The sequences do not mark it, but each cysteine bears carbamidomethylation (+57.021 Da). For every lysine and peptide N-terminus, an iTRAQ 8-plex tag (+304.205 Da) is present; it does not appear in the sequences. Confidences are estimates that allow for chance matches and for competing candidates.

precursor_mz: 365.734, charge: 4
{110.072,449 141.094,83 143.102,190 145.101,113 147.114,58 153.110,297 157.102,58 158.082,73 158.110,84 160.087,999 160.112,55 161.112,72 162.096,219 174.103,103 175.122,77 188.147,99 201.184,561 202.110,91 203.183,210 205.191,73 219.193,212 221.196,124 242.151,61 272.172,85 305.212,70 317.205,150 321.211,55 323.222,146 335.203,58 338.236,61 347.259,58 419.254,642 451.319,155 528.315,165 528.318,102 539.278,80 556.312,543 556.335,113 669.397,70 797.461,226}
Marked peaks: 451.319 [y1], 419.254 [b1], 556.312 [b2], 669.397 [b3], 335.203 [b3(2+)], 797.461 [b4], 539.278 [b2-NH3], 528.318 [a2], 110.072 [imm(H)], 305.212 [tag ion]
Putative peptide: NHIQLVK
Est. probability: 0.99
Alternatives: none in contention
Matched intensity: 34%
Bonds covered: 5 of 6
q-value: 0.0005
Measured neutral mass: 1458.907 Da

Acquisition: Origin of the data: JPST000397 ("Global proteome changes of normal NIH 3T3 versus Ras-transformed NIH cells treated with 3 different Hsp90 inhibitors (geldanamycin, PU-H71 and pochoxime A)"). The sample comes from Mus musculus. Digestion protease: trypsin. Acquisition was done on TripleTOF 5600.